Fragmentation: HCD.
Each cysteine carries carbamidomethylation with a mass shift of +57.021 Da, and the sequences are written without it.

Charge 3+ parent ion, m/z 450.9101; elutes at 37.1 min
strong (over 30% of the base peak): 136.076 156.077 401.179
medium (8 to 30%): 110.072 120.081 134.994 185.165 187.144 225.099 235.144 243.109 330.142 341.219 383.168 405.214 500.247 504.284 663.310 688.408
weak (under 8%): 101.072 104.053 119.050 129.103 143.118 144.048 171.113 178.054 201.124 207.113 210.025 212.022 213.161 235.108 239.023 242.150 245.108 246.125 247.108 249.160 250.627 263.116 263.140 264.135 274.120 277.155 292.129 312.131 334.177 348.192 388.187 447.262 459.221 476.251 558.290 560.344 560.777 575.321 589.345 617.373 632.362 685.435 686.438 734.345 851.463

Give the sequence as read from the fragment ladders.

In neutral form, the 3+ precursor at m/z 450.9101 has a mass of 1349.708 Da.

We read the y series from the C-terminus, starting from water plus a proton (19.018):
y1 156.077: +137.059 = H
y2 243.109: +87.032 = S
y3 330.142: +87.033 = S
y4 401.179: +71.037 = A
y5 500.247: +99.068 = V
y6 663.310: +163.063 = Y
y7 734.345: +71.035 = A
The last y ion falls 616.37 short of MH+, which corresponds to residues left unassigned

The b series goes from the N-terminus, and its starting value is a proton (1.007):
b2 213.161: +212.154 = tentatively L/I + V, order unknown
b3 341.219: +128.058 = Q
b4 504.284: +163.065 = Y
b5 617.373: +113.089 = L/I
b6 688.408: +71.035 = A
b7 851.463: +163.055 = Y

Sequence with mass gaps: [212.154]QYLAYVASSH. Each L may be isoleucine.

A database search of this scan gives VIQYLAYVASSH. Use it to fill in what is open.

Gap 212.154 -> VI (212.152)
Whole peptide: calculated 1349.698 Da, measured 1349.708.

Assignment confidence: very high
Labelled peaks: imm Q 101.072 | imm H 110.072 | imm Y 136.076 | internal VA-CO 143.118 | y1 156.077 | internal VA 171.113 | a2 185.165 | internal AY-CO 207.113 | b2 213.161 | y2-H2O 225.099 | internal AY 235.108 | internal YV-CO 235.144 | internal IQ 242.150 | y2 243.109 | internal YL-CO 249.160 | y5²⁺ 250.627 | internal YV 263.140 | internal QY-CO 264.135 | internal YL 277.155 | internal QY 292.129 | y3-H2O 312.131 | y3 330.142 | internal AYV 334.177 | b3 341.219 | internal YLA 348.192 | y4-H2O 383.168 | y4 401.179 | internal IQY 405.214 | internal LAYV 447.262 | internal QYLA 476.251 | y5 500.247 | b4 504.284 | y10-H2O²⁺ 560.777 | b5 617.373 | y6 663.310 | b6 688.408 | y7 734.345 | b7 851.463